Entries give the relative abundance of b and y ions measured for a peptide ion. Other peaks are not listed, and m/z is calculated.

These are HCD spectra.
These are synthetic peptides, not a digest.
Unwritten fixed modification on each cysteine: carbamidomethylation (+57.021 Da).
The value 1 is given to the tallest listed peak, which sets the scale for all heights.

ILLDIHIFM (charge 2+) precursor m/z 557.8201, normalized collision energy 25
mz:1001.549, abundance:0.24, ion:y8
mz:888.465, abundance:1.00, ion:y7
mz:818.513, abundance:0.07, ion:b7
mz:775.381, abundance:0.20, ion:y6
mz:705.429, abundance:0.11, ion:b6
mz:660.354, abundance:0.14, ion:y5
mz:547.270, abundance:0.05, ion:y4
mz:483.295, abundance:0.04, ion:b8²⁺
mz:455.286, abundance:0.04, ion:b4
mz:444.736, abundance:0.03, ion:y7²⁺
mz:340.259, abundance:0.02, ion:b3
mz:297.127, abundance:0.06, ion:y2
mz:227.175, abundance:0.58, ion:b2
mz:150.058, abundance:0.09, ion:y1

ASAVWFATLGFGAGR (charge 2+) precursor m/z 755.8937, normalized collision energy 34
mz:1352.711, abundance:0.02, ion:y13
mz:1281.674, abundance:0.06, ion:y12
mz:1182.605, abundance:0.87, ion:y11
mz:996.526, abundance:1.00, ion:y10
mz:947.499, abundance:0.02, ion:b9
mz:849.458, abundance:0.86, ion:y9
mz:834.414, abundance:0.01, ion:b8
mz:778.421, abundance:0.51, ion:y8
mz:733.367, abundance:0.02, ion:b7
mz:677.373, abundance:0.26, ion:y7
mz:662.330, abundance:0.06, ion:b6
mz:564.289, abundance:0.64, ion:y6
mz:515.261, abundance:0.17, ion:b5
mz:507.267, abundance:0.13, ion:y5
mz:360.199, abundance:0.16, ion:y4
mz:329.182, abundance:0.27, ion:b4
mz:303.178, abundance:0.04, ion:y3
mz:232.140, abundance:0.06, ion:y2
mz:230.114, abundance:0.31, ion:b3
mz:175.119, abundance:0.14, ion:y1
mz:159.076, abundance:0.06, ion:b2

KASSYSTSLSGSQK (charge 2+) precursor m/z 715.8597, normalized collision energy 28
mz:1302.617, abundance:0.79, ion:y13
mz:1284.607, abundance:0.25, ion:b13
mz:1231.580, abundance:1.00, ion:y12
mz:1156.548, abundance:0.17, ion:b12
mz:1144.548, abundance:0.31, ion:y11
mz:1069.516, abundance:0.08, ion:b11
mz:1057.516, abundance:0.32, ion:y10
mz:1012.495, abundance:0.12, ion:b10
mz:925.463, abundance:0.21, ion:b9
mz:894.453, abundance:0.70, ion:y9
mz:812.378, abundance:0.08, ion:b8
mz:807.421, abundance:0.29, ion:y8
mz:725.346, abundance:0.13, ion:b7
mz:706.373, abundance:0.32, ion:y7
mz:651.812, abundance:0.03, ion:y13²⁺
mz:642.807, abundance:0.03, ion:b13²⁺
mz:624.299, abundance:0.12, ion:b6
mz:619.341, abundance:0.13, ion:y6
mz:537.267, abundance:0.27, ion:b5
mz:506.751, abundance:0.03, ion:b10²⁺
mz:506.257, abundance:0.38, ion:y5
mz:419.225, abundance:0.23, ion:y4
mz:374.203, abundance:0.10, ion:b4
mz:362.203, abundance:0.11, ion:y3
mz:287.171, abundance:0.17, ion:b3
mz:275.171, abundance:0.13, ion:y2
mz:200.139, abundance:0.34, ion:b2
mz:147.113, abundance:0.22, ion:y1

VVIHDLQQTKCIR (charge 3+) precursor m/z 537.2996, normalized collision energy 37
mz:1161.604, abundance:0.44, ion:y9
mz:1046.578, abundance:0.31, ion:y8
mz:933.493, abundance:0.31, ion:y7
mz:805.435, abundance:0.41, ion:y6
mz:706.377, abundance:0.20, ion:y11²⁺
mz:677.376, abundance:0.48, ion:y5
mz:649.835, abundance:1.00, ion:y10²⁺
mz:581.306, abundance:0.45, ion:y9²⁺
mz:576.329, abundance:0.30, ion:y4
mz:564.314, abundance:0.10, ion:b5
mz:523.792, abundance:0.12, ion:y8²⁺
mz:448.234, abundance:0.34, ion:y3
mz:288.203, abundance:0.07, ion:y2
mz:199.144, abundance:0.43, ion:b2
mz:175.119, abundance:0.26, ion:y1

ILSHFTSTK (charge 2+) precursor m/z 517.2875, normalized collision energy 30
mz:920.484, abundance:0.21, ion:y8
mz:807.400, abundance:1.00, ion:y7
mz:720.367, abundance:0.18, ion:y6
mz:699.382, abundance:0.04, ion:b6
mz:598.335, abundance:0.04, ion:b5
mz:583.309, abundance:0.27, ion:y5
mz:460.745, abundance:0.42, ion:y8²⁺
mz:451.266, abundance:0.04, ion:b4
mz:436.240, abundance:0.14, ion:y4
mz:404.203, abundance:0.52, ion:y7²⁺
mz:360.687, abundance:0.26, ion:y6²⁺
mz:335.193, abundance:0.04, ion:y3
mz:314.207, abundance:0.04, ion:b3
mz:248.160, abundance:0.06, ion:y2
mz:227.175, abundance:0.27, ion:b2
mz:147.113, abundance:0.20, ion:y1

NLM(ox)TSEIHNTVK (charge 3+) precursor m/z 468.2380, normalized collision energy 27
mz:1028.537, abundance:0.07, ion:y9
mz:927.489, abundance:0.16, ion:y8
mz:840.457, abundance:0.10, ion:y7
mz:711.415, abundance:0.13, ion:y6
mz:692.292, abundance:0.01, ion:b6
mz:644.832, abundance:0.13, ion:y11²⁺
mz:598.331, abundance:0.28, ion:y5
mz:588.290, abundance:1.00, ion:y10²⁺
mz:528.743, abundance:0.01, ion:b9²⁺
mz:514.772, abundance:0.69, ion:y9²⁺
mz:476.217, abundance:0.01, ion:b4
mz:464.248, abundance:0.21, ion:y8²⁺
mz:461.272, abundance:0.18, ion:y4
mz:420.732, abundance:0.05, ion:y7²⁺
mz:375.170, abundance:0.06, ion:b3
mz:356.211, abundance:0.12, ion:y6²⁺
mz:347.229, abundance:0.05, ion:y3
mz:299.669, abundance:0.07, ion:y5²⁺
mz:246.181, abundance:0.05, ion:y2
mz:228.134, abundance:0.21, ion:b2
mz:147.113, abundance:0.20, ion:y1

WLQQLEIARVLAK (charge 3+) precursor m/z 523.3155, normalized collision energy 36
mz:1140.710, abundance:0.38, ion:y10
mz:1012.651, abundance:1.00, ion:y9
mz:899.567, abundance:0.94, ion:y8
mz:770.525, abundance:0.71, ion:y7
mz:691.430, abundance:0.26, ion:y12²⁺
mz:657.441, abundance:0.66, ion:y6
mz:634.888, abundance:0.30, ion:y11²⁺
mz:586.404, abundance:0.16, ion:y5
mz:570.859, abundance:0.21, ion:y10²⁺
mz:506.829, abundance:0.19, ion:y9²⁺
mz:450.287, abundance:0.14, ion:y8²⁺
mz:428.229, abundance:0.07, ion:b3
mz:385.766, abundance:0.21, ion:y7²⁺
mz:331.234, abundance:0.12, ion:y3
mz:329.224, abundance:0.09, ion:y6²⁺
mz:300.171, abundance:0.23, ion:b2
mz:218.150, abundance:0.64, ion:y2
mz:147.113, abundance:0.86, ion:y1

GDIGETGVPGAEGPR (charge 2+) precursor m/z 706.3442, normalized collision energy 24
mz:1140.517, abundance:0.01, ion:b13
mz:1126.549, abundance:0.09, ion:y12
mz:1083.495, abundance:0.01, ion:b12
mz:1069.527, abundance:0.04, ion:y11
mz:954.453, abundance:0.01, ion:b11
mz:940.485, abundance:0.23, ion:y10
mz:883.416, abundance:0.01, ion:b10
mz:839.437, abundance:0.21, ion:y9
mz:826.394, abundance:0.01, ion:b9
mz:782.416, abundance:0.06, ion:y8
mz:729.341, abundance:0.21, ion:b8
mz:683.347, abundance:1.00, ion:y7
mz:630.273, abundance:0.05, ion:b7
mz:620.320, abundance:0.03, ion:y13²⁺
mz:586.294, abundance:0.02, ion:y6
mz:573.251, abundance:0.07, ion:b6
mz:563.778, abundance:0.01, ion:y12²⁺
mz:535.267, abundance:0.01, ion:y11²⁺
mz:529.273, abundance:0.01, ion:y5
mz:472.204, abundance:0.07, ion:b5
mz:470.746, abundance:0.01, ion:y10²⁺
mz:458.236, abundance:0.02, ion:y4
mz:343.161, abundance:0.03, ion:b4
mz:342.177, abundance:0.01, ion:y7²⁺
mz:329.193, abundance:0.03, ion:y3
mz:286.140, abundance:0.03, ion:b3
mz:272.172, abundance:0.01, ion:y2
mz:175.119, abundance:0.01, ion:y1
mz:173.056, abundance:0.01, ion:b2